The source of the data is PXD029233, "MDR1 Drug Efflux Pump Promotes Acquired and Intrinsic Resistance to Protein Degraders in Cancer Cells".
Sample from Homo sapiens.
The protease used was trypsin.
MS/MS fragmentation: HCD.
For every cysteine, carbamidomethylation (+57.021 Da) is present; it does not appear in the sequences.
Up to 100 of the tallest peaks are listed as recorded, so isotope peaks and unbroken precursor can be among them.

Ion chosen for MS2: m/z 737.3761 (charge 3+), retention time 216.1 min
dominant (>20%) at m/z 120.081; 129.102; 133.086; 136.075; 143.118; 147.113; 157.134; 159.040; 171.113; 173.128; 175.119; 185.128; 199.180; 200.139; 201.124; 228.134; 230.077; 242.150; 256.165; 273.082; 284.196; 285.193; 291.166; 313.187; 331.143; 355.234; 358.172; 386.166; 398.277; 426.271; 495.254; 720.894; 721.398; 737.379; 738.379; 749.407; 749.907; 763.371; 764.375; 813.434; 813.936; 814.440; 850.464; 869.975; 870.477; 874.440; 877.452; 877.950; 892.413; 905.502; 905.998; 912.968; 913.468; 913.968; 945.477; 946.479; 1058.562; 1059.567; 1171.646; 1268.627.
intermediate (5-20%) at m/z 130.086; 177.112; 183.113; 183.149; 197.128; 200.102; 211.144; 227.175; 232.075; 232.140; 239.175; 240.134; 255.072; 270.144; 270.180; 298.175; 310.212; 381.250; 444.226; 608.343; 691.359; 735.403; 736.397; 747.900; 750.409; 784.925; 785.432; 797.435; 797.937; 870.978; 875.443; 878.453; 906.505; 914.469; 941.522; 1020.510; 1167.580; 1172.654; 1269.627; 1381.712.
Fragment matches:
* 175.119 = y1
* 232.140 = y2
* 763.371 = y7
* 892.413 = y8
* 1020.510 = y9
* 1167.580 = y10
* 1268.627 = y11
* 1381.712 = y12
* 691.359 = y12(2+)
* 747.900 = y13(2+)
* 797.435 = y14(2+)
* 877.452 = y15(2+)
* 912.968 = y16(2+)
* 159.040 = b1
* 273.082 = b2
* 386.166 = b3
* 255.072 = b2-H2O
* 358.172 = a3
* 331.143 = int. ACV
* 444.226 = int. IACV
* 120.081 = immonium F
* 764.375 = y7 iso1
* 797.937 = y14(2+) iso1
* 877.950 = y15(2+) iso1
* 878.453 = y15(2+) iso2
* 913.468 = y16(2+) iso1
* 913.968 = y16(2+) iso2
* 914.469 = y16(2+) iso3
* 1269.627 = y11 iso1
Leading candidate: [+43.0058]-DNIACVILTFKEPFGTEGR - 0.85
Modified residues: carbamylation on the N-terminus; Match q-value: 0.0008; Source protein: Glucose-6-phosphate 1-dehydrogenase (G6PD, P11413); Location: 228-246; Species: Homo sapiens